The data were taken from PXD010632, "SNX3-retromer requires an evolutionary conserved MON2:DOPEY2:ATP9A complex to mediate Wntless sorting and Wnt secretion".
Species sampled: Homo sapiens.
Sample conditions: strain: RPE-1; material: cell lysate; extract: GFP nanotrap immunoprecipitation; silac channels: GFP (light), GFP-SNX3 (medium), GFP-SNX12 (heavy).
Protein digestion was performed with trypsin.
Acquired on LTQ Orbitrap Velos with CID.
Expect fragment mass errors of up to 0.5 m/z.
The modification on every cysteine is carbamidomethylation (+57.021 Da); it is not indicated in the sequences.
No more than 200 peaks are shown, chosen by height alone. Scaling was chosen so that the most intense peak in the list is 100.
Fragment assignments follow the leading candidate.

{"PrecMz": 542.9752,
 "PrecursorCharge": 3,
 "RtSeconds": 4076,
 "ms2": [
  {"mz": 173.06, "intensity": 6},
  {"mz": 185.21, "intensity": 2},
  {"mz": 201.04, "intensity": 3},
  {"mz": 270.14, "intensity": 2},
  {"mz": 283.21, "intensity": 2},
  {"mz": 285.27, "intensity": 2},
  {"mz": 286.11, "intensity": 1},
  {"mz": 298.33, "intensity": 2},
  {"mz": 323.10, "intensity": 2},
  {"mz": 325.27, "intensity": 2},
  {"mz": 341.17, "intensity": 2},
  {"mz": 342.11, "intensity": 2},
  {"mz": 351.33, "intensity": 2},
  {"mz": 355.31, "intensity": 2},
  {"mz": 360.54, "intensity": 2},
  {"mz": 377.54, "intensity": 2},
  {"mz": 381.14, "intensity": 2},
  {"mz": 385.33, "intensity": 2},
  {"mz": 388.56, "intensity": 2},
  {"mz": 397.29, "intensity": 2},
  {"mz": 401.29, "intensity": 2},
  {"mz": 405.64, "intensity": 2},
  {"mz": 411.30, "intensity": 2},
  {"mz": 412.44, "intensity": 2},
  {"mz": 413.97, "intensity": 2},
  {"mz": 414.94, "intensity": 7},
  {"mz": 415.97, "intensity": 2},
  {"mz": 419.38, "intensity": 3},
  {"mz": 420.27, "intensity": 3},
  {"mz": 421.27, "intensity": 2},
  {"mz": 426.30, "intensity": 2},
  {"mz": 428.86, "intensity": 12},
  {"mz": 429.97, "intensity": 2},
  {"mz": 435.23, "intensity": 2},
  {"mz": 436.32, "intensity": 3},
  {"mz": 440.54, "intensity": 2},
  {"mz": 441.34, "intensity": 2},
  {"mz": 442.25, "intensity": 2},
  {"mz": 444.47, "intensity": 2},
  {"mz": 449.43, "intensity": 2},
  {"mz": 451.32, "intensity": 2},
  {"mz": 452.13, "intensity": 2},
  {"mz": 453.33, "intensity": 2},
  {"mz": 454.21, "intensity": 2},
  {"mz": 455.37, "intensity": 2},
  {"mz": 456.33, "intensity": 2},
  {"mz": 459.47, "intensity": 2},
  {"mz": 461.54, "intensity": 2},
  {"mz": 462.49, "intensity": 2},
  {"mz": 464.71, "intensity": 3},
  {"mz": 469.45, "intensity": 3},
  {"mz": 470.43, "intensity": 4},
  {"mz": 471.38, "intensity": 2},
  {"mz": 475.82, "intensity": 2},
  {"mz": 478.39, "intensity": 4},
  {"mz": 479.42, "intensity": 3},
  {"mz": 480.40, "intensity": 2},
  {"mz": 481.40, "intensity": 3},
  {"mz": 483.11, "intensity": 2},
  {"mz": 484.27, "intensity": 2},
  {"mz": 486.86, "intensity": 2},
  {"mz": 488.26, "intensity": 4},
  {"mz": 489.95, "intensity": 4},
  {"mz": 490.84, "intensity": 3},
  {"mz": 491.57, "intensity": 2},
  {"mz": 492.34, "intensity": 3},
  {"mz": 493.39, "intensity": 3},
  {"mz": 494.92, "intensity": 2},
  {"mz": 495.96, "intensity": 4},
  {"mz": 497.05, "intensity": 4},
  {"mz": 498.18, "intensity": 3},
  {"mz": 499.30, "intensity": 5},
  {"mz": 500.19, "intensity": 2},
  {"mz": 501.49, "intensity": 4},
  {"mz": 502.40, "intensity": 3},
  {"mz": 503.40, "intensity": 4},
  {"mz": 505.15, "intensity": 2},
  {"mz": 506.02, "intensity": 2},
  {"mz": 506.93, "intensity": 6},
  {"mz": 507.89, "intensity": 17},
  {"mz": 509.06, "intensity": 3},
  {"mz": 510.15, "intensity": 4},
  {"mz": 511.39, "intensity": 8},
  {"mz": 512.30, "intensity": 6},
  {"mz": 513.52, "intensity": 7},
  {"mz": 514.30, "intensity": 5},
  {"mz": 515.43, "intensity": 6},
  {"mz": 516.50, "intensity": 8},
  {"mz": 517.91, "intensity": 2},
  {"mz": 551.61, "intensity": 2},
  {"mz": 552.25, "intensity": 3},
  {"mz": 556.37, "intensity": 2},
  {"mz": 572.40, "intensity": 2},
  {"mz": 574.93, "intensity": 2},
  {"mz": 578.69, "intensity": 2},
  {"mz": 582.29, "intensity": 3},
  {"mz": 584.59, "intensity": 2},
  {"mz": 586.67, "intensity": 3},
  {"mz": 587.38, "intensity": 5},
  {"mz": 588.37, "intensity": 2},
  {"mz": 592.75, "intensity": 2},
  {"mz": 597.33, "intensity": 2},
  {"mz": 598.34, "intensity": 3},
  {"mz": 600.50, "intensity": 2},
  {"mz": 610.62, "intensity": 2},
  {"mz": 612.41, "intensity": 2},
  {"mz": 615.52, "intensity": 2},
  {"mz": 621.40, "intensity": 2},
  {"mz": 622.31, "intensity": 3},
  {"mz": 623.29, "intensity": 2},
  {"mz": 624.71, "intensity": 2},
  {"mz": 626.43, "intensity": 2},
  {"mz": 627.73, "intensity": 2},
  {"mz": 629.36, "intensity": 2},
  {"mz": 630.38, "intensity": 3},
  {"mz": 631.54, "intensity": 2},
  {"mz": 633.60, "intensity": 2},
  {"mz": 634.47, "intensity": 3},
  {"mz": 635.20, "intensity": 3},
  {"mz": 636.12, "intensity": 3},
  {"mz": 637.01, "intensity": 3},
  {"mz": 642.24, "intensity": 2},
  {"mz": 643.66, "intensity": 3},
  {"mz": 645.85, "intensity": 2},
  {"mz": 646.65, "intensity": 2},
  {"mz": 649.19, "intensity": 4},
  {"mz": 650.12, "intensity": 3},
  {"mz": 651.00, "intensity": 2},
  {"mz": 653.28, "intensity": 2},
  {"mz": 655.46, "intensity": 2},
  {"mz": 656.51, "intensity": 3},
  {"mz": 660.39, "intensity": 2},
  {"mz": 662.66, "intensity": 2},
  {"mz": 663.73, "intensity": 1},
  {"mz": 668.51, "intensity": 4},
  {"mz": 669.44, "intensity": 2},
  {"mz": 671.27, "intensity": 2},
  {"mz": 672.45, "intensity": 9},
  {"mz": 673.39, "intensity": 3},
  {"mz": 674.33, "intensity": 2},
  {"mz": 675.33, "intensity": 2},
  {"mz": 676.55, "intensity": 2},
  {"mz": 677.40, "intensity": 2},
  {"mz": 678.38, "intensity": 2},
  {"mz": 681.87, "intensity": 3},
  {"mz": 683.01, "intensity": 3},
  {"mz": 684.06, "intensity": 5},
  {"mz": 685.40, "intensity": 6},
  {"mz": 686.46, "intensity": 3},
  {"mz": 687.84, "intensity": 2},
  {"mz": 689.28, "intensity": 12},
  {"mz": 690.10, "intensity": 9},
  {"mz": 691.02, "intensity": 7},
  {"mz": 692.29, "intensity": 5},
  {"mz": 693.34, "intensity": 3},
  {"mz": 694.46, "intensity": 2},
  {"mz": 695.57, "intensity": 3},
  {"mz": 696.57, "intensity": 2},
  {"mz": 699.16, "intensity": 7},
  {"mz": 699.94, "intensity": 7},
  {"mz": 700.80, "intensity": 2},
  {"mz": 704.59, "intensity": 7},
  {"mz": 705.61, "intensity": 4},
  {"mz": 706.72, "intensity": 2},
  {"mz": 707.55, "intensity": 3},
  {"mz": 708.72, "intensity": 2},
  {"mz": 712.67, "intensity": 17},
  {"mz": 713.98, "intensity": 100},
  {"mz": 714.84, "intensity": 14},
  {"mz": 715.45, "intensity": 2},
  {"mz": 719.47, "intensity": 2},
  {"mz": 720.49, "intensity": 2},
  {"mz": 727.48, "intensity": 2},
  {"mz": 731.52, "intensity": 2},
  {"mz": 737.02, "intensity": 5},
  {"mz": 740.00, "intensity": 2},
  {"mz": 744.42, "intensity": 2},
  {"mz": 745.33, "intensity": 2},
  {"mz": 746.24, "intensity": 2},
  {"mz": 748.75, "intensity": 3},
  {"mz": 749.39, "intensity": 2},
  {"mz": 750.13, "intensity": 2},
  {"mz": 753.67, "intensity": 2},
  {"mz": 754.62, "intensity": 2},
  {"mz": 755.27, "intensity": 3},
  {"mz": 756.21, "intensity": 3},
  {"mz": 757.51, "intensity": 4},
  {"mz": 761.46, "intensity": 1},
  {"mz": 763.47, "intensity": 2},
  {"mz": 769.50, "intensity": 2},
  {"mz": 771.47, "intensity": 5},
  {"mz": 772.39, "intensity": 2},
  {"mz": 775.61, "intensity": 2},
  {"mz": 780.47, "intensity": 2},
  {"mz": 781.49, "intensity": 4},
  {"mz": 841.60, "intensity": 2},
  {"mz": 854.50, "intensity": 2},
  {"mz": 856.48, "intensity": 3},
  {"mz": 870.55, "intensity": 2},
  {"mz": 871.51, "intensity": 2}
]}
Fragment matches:
672.45: y6+
771.47: y7+
713.98: y13++
622.31: b6+
719.47: b7+
856.48: b8+
428.86: b8++
673.39: y6+ 13C
772.39: y7+ 13C
Potential peptides:
1. SLGTR(+10)PPHVFAIADK(+8) | firm, 99%
Monoisotopic mass: 1625.9008 Da | Error: +1.8 ppm | Explained intensity: 20% | Bond coverage: 5 of 14 | Protein: Unconventional myosin-VI (MYO6, Q9UM54) | Location: 119-133 | Species: Homo sapiens | Order taken from the database: S1-L2, G3-P6, F10-K15